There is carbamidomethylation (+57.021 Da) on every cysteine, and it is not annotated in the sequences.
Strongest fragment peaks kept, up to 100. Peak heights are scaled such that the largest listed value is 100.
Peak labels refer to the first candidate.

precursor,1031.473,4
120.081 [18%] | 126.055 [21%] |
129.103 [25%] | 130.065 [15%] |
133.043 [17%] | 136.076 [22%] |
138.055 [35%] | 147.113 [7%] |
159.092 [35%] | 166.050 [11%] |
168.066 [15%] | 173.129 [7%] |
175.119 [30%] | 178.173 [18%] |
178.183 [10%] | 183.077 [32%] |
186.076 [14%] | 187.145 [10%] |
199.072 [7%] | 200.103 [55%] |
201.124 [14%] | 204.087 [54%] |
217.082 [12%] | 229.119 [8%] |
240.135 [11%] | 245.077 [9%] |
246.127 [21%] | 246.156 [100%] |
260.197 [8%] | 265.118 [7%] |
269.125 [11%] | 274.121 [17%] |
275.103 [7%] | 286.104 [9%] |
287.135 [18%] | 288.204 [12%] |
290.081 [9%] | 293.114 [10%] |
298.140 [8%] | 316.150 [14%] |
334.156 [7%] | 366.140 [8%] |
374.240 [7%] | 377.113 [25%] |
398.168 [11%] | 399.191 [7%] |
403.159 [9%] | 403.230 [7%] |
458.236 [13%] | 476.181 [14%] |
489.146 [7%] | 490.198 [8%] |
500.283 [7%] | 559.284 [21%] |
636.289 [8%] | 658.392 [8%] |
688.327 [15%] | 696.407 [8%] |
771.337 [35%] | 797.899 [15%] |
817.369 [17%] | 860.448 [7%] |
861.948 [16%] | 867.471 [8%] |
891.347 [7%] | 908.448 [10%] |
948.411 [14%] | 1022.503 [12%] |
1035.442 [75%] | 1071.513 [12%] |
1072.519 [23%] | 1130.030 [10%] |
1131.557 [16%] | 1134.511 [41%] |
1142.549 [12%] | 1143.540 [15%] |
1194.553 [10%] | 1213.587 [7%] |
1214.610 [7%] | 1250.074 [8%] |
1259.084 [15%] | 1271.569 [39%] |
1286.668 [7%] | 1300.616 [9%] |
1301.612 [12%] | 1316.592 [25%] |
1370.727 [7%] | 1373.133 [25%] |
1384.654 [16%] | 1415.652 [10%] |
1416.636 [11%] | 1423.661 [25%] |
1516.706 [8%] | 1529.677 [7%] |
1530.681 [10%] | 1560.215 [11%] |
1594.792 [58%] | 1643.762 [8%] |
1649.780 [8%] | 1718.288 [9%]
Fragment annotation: 175.119 is y1; 246.156 is y2; 458.236 is y4; 559.284 is y5; 688.327 is y6; 817.369 is y7; 948.411 is y8; 1035.442 is y9; 1134.511 is y10; 1271.569 is y11; 636.289 is y11^2; 1384.654 is y12; 1594.792 is y14; 797.899 is y14^2; 861.948 is y15^2; 1072.519 is y18^2; 1130.030 is y19^2; 1194.553 is y20^2; 1259.084 is y21^2; 1316.592 is y22^2; 1373.133 is y23^2; 1423.661 is y24^2; 1516.706 is y25^2; 1560.215 is y26^2; 200.103 is b2; 287.135 is b3; 891.347 is b8; 1250.074 is y21-H2O^2; 183.077 is b2-NH3; 269.125 is b3-H2O; 398.168 is b4-H2O; 173.129 is internal-LS-CO; 199.072 is internal-SE-H2O; 201.124 is internal-LS; 217.082 is internal-SE; 229.119 is internal-DL; 245.077 is internal-DE; 246.127 is internal-CL-CO; 265.118 is internal-YE-CO; 274.121 is internal-CL; 275.103 is internal-YE-H2O; 290.081 is internal-EC; 293.114 is internal-YE; 298.140 is internal-LSD-H2O; 316.150 is internal-LSD; 377.113 is internal-SEC; 476.181 is internal-CLSD; 489.146 is internal-DEED; 490.198 is internal-SECL; 133.043 is imm(C(cam)); 136.076 is imm(Y); 159.092 is imm(W)
Assignment: AQSECLSDLSWTLDEEDYEEKPLLHVSMEETPDAR (0.99)
Mods: only the fixed ones | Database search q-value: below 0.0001 | Protein match: Capping protein inhibiting regulator of actin like (Cracdl, E9Q3M9) | Organism: Mus musculus | Precursor neutral mass: 4121.863 Da | Order taken from the database: A1-Q2, E4-D8, Y18-E20, P22-L23, P32-D33

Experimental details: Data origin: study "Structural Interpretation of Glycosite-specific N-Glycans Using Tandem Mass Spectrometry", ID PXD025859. Recorded for this sample: organism: Mus musculus; material: brain; treatment: untreated; extract: MAX glycopeptide enrichment. The digest was prepared with trypsin. Acquired on Orbitrap Fusion Lumos with HCD.